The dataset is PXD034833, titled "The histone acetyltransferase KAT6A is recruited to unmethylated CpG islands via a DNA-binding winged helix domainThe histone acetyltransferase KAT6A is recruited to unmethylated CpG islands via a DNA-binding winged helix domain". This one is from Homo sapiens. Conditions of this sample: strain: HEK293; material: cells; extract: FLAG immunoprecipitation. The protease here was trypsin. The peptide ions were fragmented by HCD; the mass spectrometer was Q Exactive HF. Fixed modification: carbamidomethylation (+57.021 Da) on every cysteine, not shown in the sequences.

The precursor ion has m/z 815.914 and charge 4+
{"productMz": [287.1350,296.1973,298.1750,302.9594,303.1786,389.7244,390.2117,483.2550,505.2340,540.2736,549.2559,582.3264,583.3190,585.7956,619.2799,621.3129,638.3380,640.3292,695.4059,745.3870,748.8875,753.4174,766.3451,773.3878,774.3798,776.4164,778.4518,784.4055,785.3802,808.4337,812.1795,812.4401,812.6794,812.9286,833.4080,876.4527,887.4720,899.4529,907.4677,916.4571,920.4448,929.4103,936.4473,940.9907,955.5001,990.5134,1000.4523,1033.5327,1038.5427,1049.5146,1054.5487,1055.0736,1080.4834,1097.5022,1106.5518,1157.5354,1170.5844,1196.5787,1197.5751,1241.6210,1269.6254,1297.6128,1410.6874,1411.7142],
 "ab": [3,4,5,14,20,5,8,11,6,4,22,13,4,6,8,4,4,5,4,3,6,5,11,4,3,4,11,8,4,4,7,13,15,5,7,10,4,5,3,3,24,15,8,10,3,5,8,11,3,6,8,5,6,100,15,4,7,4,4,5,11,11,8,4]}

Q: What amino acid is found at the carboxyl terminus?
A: It is arginine (R).

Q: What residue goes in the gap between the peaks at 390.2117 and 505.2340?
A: It works out to 115.0223, which fits aspartate (D) (residue mass 115.0269).

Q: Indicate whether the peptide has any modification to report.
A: No, none.

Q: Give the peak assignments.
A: 303.1786 y2; 390.2117 y3; 505.2340 y4; 619.2799 y5; 766.3451 y6; 929.4103 y7; 1000.4523 y8; 1097.5022 y9; 549.2559 y9²⁺; 1196.5787 y10; 1297.6128 y11; 1410.6874 y12; 773.3878 b7; 936.4473 b8; 1049.5146 b9; 1106.5518 b10; 1269.6254 b11; 876.4527 b16²⁺; 1080.4834 y9-NH3; 745.3870 a7; 1241.6210 a11; 287.1350 int. TNA; 298.1750 int. PVT; 483.2550 int. PVTNA; 582.3264 int. PVTNAV; 1197.5751 y10 isotope

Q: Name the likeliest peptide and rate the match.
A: MKEIAEAYLGYPVTNAVITVPAYFNDSQR (confidence 99%)

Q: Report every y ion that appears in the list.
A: y2, y3, y4, y5, y6, y7, y8, y9, y10, y11 and y12.